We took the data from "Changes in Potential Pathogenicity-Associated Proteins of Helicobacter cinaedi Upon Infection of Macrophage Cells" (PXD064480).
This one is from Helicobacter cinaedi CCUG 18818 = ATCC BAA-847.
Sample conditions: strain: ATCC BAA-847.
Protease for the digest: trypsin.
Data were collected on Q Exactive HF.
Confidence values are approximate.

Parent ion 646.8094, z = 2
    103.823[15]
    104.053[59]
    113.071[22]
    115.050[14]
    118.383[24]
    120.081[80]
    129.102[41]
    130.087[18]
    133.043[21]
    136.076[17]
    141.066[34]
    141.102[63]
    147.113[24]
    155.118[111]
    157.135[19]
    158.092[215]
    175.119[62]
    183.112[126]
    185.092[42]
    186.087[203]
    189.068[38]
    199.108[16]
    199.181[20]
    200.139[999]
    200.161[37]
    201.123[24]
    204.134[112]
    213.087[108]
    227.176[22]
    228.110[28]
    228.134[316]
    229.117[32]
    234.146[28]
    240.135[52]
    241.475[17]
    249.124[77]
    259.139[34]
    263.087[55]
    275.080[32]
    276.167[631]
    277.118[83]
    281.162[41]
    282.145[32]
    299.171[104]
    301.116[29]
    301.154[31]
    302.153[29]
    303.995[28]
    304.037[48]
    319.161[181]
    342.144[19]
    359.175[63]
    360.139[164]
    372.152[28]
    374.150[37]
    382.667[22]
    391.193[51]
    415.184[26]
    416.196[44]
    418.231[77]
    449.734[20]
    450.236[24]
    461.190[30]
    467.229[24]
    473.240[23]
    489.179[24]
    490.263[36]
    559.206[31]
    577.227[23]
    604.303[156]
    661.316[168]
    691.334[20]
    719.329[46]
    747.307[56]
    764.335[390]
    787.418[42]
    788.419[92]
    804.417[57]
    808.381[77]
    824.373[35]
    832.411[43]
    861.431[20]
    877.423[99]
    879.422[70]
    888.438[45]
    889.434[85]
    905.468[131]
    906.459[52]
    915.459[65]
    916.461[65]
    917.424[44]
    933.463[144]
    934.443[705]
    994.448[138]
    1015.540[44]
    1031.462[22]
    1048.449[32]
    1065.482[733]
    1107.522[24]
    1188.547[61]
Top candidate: NIMGIC[Carbamidomethyl]NVDTR - 99%
Mods: carbamidomethylation on C6
Chemical formula: C51H89N17O18S2
Calculated mass: 1291.6013 Da
Backbone bonds with an ion: 9 of 10
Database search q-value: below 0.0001
Species: Helicobacter cinaedi
Residues the ladder does not order: N1-I2
Assigned peaks:
mz,ion
200.139,a2+
1065.482,y9+
934.443,y8+
276.167,y2+
764.335,y6+
228.134,b2+
158.092,y1-NH3+
604.303,y5+
877.423,y7+
359.175,b3+
175.119,y1+
104.053,imm. M
747.307,y6-NH3+
391.193,y3+
416.196,b4+
189.068,internal MG
374.150,internal C[Carbamidomethyl]NV
490.263,y4+
259.139,y2-NH3+
275.080,internal C[Carbamidomethyl]N
1048.449,y9-NH3+
302.153,internal IMG
489.179,internal C[Carbamidomethyl]NVD
473.240,y4-NH3+
382.667,y6++
133.043,imm. C(cam)
342.144,b3-NH3+